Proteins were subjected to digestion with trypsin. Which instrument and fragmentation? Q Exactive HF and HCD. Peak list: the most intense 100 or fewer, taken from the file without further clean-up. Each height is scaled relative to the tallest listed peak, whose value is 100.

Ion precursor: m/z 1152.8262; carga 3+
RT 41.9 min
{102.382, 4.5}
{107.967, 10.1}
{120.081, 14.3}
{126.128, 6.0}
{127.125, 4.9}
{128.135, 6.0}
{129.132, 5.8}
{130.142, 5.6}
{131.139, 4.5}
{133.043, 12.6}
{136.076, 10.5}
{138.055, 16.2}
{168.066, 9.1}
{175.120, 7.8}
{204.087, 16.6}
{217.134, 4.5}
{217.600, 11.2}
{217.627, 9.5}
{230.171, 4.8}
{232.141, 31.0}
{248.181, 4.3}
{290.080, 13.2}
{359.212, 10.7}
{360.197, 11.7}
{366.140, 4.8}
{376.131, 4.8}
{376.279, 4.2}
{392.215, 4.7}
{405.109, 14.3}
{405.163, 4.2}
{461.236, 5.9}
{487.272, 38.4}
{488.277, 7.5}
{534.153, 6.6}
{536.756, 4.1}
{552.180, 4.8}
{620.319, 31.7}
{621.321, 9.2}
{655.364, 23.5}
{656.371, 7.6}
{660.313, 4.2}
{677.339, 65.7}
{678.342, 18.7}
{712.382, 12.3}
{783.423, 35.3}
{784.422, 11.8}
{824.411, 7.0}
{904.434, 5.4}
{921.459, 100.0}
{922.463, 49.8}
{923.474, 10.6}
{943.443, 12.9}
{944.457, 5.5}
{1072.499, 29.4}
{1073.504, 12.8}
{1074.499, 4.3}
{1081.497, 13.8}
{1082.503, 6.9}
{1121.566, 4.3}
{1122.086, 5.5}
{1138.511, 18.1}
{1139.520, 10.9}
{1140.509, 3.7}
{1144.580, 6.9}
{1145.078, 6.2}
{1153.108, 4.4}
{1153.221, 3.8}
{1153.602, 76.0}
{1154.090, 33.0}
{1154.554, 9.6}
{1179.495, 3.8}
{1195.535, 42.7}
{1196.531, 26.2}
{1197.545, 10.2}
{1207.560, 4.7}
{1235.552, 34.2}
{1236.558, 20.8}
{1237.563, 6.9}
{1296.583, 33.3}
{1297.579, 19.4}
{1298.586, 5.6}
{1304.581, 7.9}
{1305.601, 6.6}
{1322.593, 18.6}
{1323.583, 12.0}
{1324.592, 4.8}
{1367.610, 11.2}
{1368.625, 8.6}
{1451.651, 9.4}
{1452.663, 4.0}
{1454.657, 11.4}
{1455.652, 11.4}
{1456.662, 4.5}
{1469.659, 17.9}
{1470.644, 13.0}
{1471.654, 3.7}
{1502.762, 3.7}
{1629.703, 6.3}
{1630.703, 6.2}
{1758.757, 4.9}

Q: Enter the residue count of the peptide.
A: It contains 29 residues.

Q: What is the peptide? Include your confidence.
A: (+229.16)-EQPAGAC(+57.02)EYSFC(+57.02)EDESATGGC(+57.02)PFGPYQGR
Reliability: high

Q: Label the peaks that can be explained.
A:
921.459  y8+
677.339  y6+
922.463  y8+ M+1
1195.535  y11+
487.272  b2+
783.423  b6+
1235.552  b9+
1296.583  y12+
620.319  y5+
232.141  y2+
1072.499  b8+
1196.531  y11+ M+1
655.364  b4+
1236.558  b9+ M+1
1297.579  y12+ M+1
678.342  y6+ M+1
1322.593  b10+
1138.511  y10+
1469.659  b11+
120.081  Imm-F
405.109  internal-C(+57.02)ED
1081.497  y9+
290.080  internal-C(+57.02)E
943.443  b7+
1073.504  b8+ M+1
133.043  Imm-C(cam)
712.382  b5+
784.422  b6+ M+1
360.197  y3+
1454.657  y14+
1455.652  y14+ M+1
1367.610  y13+
1139.520  y10+ M+1
359.212  b1+
923.474  y8+ M+2
136.076  Imm-Y
1197.545  y11+ M+2
1451.651  b11-H2O+
621.321  y5+ M+1
1368.625  y13+ M+1
1304.581  b10-H2O+
175.120  y1+
656.371  b4+ M+1
488.277  b2+ M+1
824.411  y7+
1082.503  y9+ M+1
1237.563  b9+ M+2
534.153  internal-C(+57.02)EDE
1629.703  b12+
1630.703  b12+ M+1
128.135  tag reporter
126.128  tag reporter
461.236  y8++
129.132  tag reporter
1298.586  y12+ M+2
130.142  tag reporter
904.434  y8-NH3+
127.125  tag reporter
1758.757  b13+
376.131  internal-TGGC(+57.02)
552.180  internal-FC(+57.02)ED
230.171  whole tag
1207.560  a9+
131.139  tag reporter
1456.662  y14+ M+2
1074.499  b8+ M+2
660.313  y6-NH3+
405.163  internal-C(+57.02)PF
1452.663  b11-H2O+ M+1

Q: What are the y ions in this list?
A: y1, y2, y3, y5, y6, y7, y8, y9, y10, y11, y12, y13 and y14.

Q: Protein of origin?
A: Patatin-like phospholipase domain containing 6 (Pnpla6, M0R715), residues 456 to 484.

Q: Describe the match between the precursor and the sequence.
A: The theoretical m/z is 1152.8183, which gives an error of +6.8 ppm.

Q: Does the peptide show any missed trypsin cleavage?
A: Zero.